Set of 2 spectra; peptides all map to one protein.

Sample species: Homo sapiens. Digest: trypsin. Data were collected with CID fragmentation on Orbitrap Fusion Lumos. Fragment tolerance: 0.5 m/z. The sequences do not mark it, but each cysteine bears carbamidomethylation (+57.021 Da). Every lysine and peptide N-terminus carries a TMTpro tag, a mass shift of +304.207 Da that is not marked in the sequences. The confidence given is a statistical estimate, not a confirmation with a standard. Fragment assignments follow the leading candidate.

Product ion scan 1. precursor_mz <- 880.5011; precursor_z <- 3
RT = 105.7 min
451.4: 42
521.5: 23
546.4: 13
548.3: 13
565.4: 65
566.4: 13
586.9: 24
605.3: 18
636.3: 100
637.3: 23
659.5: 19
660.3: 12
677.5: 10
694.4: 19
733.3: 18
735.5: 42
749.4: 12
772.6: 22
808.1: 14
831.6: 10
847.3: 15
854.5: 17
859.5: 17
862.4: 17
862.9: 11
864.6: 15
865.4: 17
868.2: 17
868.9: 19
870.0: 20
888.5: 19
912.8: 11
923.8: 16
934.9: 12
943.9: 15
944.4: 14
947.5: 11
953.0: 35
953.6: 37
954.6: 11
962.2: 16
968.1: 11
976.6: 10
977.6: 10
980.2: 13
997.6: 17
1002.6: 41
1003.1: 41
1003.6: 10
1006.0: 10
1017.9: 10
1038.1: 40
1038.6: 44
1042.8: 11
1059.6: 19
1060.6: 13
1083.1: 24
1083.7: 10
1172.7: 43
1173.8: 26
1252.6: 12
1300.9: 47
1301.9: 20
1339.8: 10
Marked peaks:
- 451.4: y1
- 565.4: y2
- 636.3: y3
- 735.5: y4
- 864.6: y5
- 977.6: y6
- 1252.6: y8
- 1339.8: y9
- 546.4: b3
- 659.5: b4
- 772.6: b5
- 859.5: b6
- 1059.6: b8
- 1172.7: b9
- 586.9: b9^2+
- 1300.9: b10
- 694.4: b11^2+
- 888.5: b14^2+
- 953.0: b15^2+
- 1002.6: b16^2+
- 1038.1: b17^2+
- 548.3: y2-NH3
- 831.6: a6
- 566.4: y2 M+1
- 637.3: y3 M+1
- 1060.6: b8 M+1
- 1173.8: b9 M+1
- 1301.9: b10 M+1
Assignment: GAIILSSLLQSCDLEVANK
ID confidence: 99%
Runners-up: nothing close

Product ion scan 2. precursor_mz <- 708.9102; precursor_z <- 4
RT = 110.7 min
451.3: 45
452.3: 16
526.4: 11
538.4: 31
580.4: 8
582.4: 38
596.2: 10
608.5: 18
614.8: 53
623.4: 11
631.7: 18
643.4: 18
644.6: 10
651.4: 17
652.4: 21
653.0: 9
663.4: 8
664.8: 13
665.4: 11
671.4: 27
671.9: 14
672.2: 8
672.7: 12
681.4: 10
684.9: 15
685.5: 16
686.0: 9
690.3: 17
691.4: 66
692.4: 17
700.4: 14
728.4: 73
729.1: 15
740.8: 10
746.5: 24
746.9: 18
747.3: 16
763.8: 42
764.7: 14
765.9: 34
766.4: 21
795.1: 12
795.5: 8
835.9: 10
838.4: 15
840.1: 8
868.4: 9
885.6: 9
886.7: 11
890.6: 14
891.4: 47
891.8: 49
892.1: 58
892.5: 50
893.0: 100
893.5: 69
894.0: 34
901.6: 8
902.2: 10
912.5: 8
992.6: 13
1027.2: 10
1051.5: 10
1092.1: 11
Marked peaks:
- 451.3: y1
- 538.4: y2
- 651.4: y3
- 992.6: y6
- 746.5: y10^2+
- 671.4: b6^2+
- 1027.2: b12^2+
- 765.9: b14^3+
- 728.4: b13^3+ or b7^2+
- 452.3: y1 M+1
Assignment: KQAFEELRDDLVELSK
ID confidence: 90%
Runners-up: nothing close

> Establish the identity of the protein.
Pumilio homolog 3 (PUM3, Q15397).

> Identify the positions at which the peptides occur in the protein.
KQAFEELRDDLVELSK (196-211), GAIILSSLLQSCDLEVANK (599-617).

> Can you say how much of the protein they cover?
Of the 648 residues in the protein, the peptides cover 35, or 5%.